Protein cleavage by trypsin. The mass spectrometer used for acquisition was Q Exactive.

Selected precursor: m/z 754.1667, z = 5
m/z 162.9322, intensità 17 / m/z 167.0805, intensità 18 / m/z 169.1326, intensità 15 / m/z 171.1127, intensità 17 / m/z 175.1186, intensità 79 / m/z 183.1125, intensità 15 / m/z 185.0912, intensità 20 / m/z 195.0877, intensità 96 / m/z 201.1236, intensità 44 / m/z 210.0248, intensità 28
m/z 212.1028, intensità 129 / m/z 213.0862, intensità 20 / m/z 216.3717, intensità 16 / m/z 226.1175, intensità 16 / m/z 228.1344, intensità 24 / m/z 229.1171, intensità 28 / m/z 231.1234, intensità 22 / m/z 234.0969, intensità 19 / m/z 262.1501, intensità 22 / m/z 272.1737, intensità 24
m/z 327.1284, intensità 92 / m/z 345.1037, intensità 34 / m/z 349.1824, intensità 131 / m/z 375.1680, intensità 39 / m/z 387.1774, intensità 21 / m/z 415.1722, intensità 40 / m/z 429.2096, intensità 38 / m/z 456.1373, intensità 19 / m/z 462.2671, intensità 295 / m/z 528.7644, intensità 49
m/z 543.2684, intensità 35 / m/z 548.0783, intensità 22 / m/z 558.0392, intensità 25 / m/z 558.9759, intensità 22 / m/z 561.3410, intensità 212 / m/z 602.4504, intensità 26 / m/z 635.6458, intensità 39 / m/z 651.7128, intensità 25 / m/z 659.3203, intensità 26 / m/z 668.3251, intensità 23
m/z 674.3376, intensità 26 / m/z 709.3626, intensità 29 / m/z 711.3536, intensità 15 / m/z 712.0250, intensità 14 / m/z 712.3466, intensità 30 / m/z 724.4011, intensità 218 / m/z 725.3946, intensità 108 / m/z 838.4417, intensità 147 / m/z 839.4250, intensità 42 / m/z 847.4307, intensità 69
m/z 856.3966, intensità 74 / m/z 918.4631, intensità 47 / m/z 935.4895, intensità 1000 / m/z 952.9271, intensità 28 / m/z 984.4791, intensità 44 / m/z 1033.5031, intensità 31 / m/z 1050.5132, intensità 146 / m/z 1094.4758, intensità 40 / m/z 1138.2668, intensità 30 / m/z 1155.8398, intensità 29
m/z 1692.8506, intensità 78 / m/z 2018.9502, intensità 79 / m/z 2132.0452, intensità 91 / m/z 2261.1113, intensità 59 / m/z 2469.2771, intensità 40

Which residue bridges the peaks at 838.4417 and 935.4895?
It works out to 97.0478, which fits proline (P) (residue mass 97.0528).

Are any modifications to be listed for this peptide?
Modifications to report: none.

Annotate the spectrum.
y1 (175.1186) | int LS-H2O (183.1125) | int PD-CO (185.0912) | b2 (195.0877) | int LS (201.1236) | int NP (212.1028) | int PD (213.0862) | int LN (228.1344) | int DL (229.1171) | b3-H2O (234.0969) | y2 (262.1501) | int NPD (327.1284) | int GGDD (345.1037) | y3 (349.1824) | int PNY (375.1680) | a4 (387.1774) | b4 (415.1722) | y4 (462.2671) | b5 (543.2684) | y5 (561.3410) | b17+++ (635.6458) | b19+++ (711.3536) | y6 (724.4011) | y7 (838.4417) | b8 (856.3966) | y8-NH3 (918.4631) | y8 (935.4895) | b9 (984.4791) | y9-NH3 (1033.5031) | y9 (1050.5132) | b15 (1692.8506) | b18 (2018.9502) | b19 (2132.0452)

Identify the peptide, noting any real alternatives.
HGGYKPTDKHKTDLNPDNLQGGDDLDPNYVLSSR
Estimated probability: 99%
Alternatives: none

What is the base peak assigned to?
The ion observed at m/z 935.4895 is y8. It represents the last 8 residues (PNYVLSSR), charge 1+.

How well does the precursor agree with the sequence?
Error in ppm: -0.3 (calculated m/z 754.1669).

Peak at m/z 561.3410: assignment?
m/z 561.3410 is assigned as y5, that is, the last 5 residues (VLSSR), charge 1+.

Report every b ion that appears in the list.
b2, b4, b5, b8, b9, b15, b17, b18 and b19.